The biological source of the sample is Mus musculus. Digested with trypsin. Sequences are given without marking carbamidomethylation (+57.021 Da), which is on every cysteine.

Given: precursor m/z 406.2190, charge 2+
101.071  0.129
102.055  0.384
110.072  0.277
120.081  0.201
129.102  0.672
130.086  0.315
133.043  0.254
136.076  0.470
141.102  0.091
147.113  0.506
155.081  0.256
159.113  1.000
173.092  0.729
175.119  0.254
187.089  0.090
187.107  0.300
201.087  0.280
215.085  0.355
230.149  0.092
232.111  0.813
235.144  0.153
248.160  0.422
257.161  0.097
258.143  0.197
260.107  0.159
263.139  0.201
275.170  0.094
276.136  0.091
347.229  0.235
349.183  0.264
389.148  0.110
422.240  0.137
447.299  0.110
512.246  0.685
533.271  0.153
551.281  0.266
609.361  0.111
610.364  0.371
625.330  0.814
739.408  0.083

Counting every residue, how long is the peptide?
7 residues in total.

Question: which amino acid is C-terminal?
Arginine, i.e. R.

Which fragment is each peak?
175.12 y1, 349.18 y3, 512.25 y4, 625.33 y5, 187.11 b2, 159.11 a2, 136.08 imm Y

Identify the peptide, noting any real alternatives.
#1 SVIYSSR | 95%

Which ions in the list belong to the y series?
y1, y3, y4 and y5.

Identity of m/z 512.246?
m/z 512.246 corresponds to y4, i.e. the last 4 residues (YSSR), charge 1+.

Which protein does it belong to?
Phosphatidate cytidylyltransferase, mitochondrial (Tamm41, Q3TUH1), residues 317 to 323.

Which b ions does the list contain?
b2.